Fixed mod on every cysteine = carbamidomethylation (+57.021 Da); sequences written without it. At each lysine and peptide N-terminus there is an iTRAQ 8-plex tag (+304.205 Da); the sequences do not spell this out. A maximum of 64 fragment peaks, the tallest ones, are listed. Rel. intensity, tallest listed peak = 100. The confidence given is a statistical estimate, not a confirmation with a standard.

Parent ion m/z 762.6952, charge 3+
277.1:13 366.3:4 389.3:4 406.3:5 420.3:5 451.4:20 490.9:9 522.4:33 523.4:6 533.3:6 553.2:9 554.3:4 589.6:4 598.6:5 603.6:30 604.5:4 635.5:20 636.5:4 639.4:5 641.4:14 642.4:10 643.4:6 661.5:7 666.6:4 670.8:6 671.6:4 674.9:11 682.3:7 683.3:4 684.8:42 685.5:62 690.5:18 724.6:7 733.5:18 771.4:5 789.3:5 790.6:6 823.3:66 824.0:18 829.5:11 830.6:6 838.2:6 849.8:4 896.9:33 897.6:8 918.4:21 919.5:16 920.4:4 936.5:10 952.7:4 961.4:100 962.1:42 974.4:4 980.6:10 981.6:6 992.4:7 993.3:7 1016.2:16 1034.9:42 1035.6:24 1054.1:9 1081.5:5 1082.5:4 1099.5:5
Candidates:
1) IHYFDPQYFEFEFEA: 0.99
Modifications: only the fixed ones | Calculated mass: 2285.0624 Da | Matched intensity: 45% | Protein match: Eukaryotic translation initiation factor 3 subunit I (Eif3i, B0BNA7) | Position in protein: 311-325
What each peak is:
ion	m/z
b12 2+	961.4
b10 2+	823.3
b13 2+	1034.9
b8 2+	684.8
b11 2+	896.9
b7 2+	603.6
y7	918.4
a3	690.5
y7 iso1	919.5
b5	980.6
b5 2+	490.9
b5 iso1	981.6
y8	1081.5
y6	771.4
y3	366.3
y8 iso1	1082.5

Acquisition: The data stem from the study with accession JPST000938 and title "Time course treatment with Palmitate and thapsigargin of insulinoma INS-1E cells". Taxonomy: Rattus rattus. Proteolysis: trypsin. Mass spectrometer: LTQ Orbitrap Velos. Fragmentation method: CID. Fragment masses are of low resolution, good to about 0.5 m/z.